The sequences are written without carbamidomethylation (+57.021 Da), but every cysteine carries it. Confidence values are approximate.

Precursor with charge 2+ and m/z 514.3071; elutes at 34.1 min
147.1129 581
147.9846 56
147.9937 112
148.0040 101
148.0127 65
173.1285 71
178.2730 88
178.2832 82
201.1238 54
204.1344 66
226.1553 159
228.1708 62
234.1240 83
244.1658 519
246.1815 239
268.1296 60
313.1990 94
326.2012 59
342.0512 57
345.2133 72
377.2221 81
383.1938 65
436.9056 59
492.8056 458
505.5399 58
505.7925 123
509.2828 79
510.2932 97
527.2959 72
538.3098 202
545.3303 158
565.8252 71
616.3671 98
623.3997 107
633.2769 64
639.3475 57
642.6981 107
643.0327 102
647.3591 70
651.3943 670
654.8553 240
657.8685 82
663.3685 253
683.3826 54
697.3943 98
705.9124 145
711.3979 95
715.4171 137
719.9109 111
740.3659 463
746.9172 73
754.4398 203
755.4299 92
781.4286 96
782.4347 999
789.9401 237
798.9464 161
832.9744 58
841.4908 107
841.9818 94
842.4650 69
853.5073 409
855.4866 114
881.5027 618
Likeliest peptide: [Carbamyl]-IRPQLMVK
Confidence: 0.80
Fragment ions:
147.1129 581 y1
147.9846 56 ?
147.9937 112 ?
148.0040 101 ?
148.0127 65 ?
173.1285 71 ?
178.2730 88 ?
178.2832 82 ?
201.1238 54 ?
204.1344 66 ?
226.1553 159 ?
228.1708 62 y2-H2O
234.1240 83 ?
244.1658 519 ?
246.1815 239 y2
268.1296 60 ?
313.1990 94 b2
326.2012 59 b5++
342.0512 57 ?
345.2133 72 ?
377.2221 81 y3
383.1938 65 ?
436.9056 59 ?
492.8056 458 ?
505.5399 58 ?
505.7925 123 precursor-NH3++
509.2828 79 ?
510.2932 97 ?
527.2959 72 ?
538.3098 202 b4
545.3303 158 ?
565.8252 71 ?
616.3671 98 ?
623.3997 107 a5
633.2769 64 ?
639.3475 57 ?
642.6981 107 ?
643.0327 102 ?
647.3591 70 ?
651.3943 670 b5
654.8553 240 ?
657.8685 82 ?
663.3685 253 ?
683.3826 54 ?
697.3943 98 ?
705.9124 145 ?
711.3979 95 ?
715.4171 137 y6
719.9109 111 ?
740.3659 463 ?
746.9172 73 ?
754.4398 203 a6
755.4299 92 ?
781.4286 96 ?
782.4347 999 b6
789.9401 237 ?
798.9464 161 ?
832.9744 58 ?
841.4908 107 ?
841.9818 94 ?
842.4650 69 ?
853.5073 409 a7
855.4866 114 ?
881.5027 618 b7

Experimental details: The study's record names Homo sapiens and Mus musculus. The sample: genotype: JMJD5 wild type. Proteolysis: trypsin. Fragmentation by HCD; spectra measured on Orbitrap Fusion Lumos.